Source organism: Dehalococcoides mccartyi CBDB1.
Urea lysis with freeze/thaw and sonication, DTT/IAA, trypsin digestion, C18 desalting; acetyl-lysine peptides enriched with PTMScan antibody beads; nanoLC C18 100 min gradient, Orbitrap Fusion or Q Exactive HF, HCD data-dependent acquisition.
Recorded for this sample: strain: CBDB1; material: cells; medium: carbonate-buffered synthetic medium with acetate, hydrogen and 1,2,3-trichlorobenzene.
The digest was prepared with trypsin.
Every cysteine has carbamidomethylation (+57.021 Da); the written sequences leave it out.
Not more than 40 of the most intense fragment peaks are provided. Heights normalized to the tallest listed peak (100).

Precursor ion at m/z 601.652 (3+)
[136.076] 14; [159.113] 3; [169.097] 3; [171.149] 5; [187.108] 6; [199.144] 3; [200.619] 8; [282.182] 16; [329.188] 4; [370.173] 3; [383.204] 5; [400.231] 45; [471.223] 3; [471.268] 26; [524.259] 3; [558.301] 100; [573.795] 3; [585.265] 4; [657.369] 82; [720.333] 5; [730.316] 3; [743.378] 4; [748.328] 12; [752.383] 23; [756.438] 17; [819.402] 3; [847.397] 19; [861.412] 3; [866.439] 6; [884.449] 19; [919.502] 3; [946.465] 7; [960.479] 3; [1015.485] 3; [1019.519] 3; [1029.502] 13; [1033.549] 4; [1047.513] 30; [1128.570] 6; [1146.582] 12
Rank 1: VSLPGSGATGGYVVSAPGAR
How sure: high
Calculated mass: 1801.9323 Da | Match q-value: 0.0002 | Protein: Conserved domain protein (cbdbA1368, A0A916NZY3) | Residues: 39-58 | Species: Dehalococcoides mccartyi
Assignments: y4 400.231, y4^2 200.619, y5 471.268, y6 558.301, y7 657.369, y7^2 329.188, y8 756.438, y9 919.502, y11 1033.549, y17^2 752.383, b2 187.108, b11 884.449, b12 1047.513, b13 1146.582, y4-17 383.204, y17-18^2 743.378, b2-18 169.097, b3-18 282.182, b11-18 866.439, b12-18 1029.502, b13-18 1128.570, a2 159.113, a12 1019.519, internal VV-28 171.149, internal VV 199.144, internal PGSGA 370.173, internal PGSGAT 471.223, imm(Y) 136.076